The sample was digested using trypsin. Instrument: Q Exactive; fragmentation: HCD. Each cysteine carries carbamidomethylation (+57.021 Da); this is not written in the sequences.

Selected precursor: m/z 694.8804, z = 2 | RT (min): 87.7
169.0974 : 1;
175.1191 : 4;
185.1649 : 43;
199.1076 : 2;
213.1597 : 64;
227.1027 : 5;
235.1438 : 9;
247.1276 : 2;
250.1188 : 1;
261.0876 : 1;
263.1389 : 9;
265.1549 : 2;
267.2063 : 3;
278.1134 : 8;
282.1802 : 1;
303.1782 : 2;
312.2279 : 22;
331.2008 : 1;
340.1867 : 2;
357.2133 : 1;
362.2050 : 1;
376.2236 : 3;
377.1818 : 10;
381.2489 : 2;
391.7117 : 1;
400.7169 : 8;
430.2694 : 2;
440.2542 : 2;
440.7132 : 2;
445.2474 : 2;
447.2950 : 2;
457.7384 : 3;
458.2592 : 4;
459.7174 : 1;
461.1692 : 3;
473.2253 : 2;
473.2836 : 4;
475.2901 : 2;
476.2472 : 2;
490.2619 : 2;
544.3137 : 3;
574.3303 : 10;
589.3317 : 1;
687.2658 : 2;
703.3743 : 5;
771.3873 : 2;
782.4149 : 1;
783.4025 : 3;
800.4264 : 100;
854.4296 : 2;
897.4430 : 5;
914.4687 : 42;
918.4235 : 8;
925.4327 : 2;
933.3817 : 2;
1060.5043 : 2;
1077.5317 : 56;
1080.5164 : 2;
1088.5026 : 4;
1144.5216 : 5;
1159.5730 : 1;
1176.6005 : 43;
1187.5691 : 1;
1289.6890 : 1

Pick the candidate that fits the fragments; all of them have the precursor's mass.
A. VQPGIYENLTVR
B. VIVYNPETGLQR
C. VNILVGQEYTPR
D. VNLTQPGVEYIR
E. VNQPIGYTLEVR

The peptide is VIVYNPETGLQR (B). Tally of matched b and y ions: 2 for A, 16 for B, 2 for C, 2 for D and 2 for E.

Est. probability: 0.99
Labelled peaks: y1 (175.1191) | a2 (185.1649) | int PE-28 (199.1076) | b2 (213.1597) | int PE (227.1027) | int VY-28 (235.1438) | int YN-28 (250.1188) | int VY (263.1389) | int YN (278.1134) | y2 (303.1782) | b3 (312.2279) | int IVY (376.2236) | int VYN (377.1818) | y7-18^2+ (391.7117) | y7^2+ (400.7169) | a4 (447.2950) | y8^2+ (457.7384) | y4 (473.2836) | b4 (475.2901) | y5 (574.3303) | b5 (589.3317) | y6 (703.3743) | y7-18 (782.4149) | y7-17 (783.4025) | y7 (800.4264) | y8-17 (897.4430) | y8 (914.4687) | y9-17 (1060.5043) | y9 (1077.5317) | y10-17 (1159.5730) | y10 (1176.6005) | y11 (1289.6890)
Likely co-fragmented peptide: KDITPTDM(+15.99)PELD (2+), giving y2 (247.1276) | b3 (357.2133) | b4 (458.2592) | y4 (473.2253) | b7 (771.3873) | b8 (918.4235) | y8 (933.3817) | b10 (1144.5216)